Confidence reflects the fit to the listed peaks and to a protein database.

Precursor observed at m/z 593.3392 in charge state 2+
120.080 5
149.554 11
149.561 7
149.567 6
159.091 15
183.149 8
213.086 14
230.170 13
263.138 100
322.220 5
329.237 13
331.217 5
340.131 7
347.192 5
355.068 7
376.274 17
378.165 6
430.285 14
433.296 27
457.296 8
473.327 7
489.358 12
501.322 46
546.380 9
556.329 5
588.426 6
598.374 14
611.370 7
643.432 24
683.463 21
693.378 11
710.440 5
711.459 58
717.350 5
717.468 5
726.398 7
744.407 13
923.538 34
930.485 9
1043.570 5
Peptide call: [TMT6plex]-VTAPLPDPF
Match confidence: 99%
Monoisotopic mass: 1184.6644 Da
From protein: cyclin-dependent kinase (CTHT_0036610, G0S7K2)
Taxon: Chaetomium thermophilum
Peptide ends: one end was not made by the enzyme
Order not shown by the fragments: P8-F9
Ion assignments:
120.080 5 Imm-F
149.554 11 none
149.561 7 none
149.567 6 none
159.091 15 none
183.149 8 none
213.086 14 internal PD
230.170 13 intact tag
263.138 100 y2
322.220 5 none
329.237 13 b1
331.217 5 none
340.131 7 none
347.192 5 none
355.068 7 none
376.274 17 none
378.165 6 y3
430.285 14 b2
433.296 27 none
457.296 8 none
473.327 7 a3
489.358 12 none
501.322 46 b3
546.380 9 none
556.329 5 none
588.426 6 none
598.374 14 b4
611.370 7 none
643.432 24 none
683.463 21 a5
693.378 11 none
710.440 5 none
711.459 58 b5
717.350 5 none
717.468 5 none
726.398 7 none
744.407 13 none
923.538 34 b7
930.485 9 none
1043.570 5 none

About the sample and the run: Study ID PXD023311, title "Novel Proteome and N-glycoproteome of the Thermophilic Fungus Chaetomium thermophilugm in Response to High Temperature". The sample under study is from Thermochaetoides thermophila. Sample details: strain: CGMCC 3.17990; material: mycelium; medium: CCM medium; time: 3 days growth; temperature: 30, 50 and 55 °C mixed in one TMT set; fraction: 1. Proteins were proteolysed with trypsin. Instrument used: Q Exactive Plus. Fragmentation used: HCD.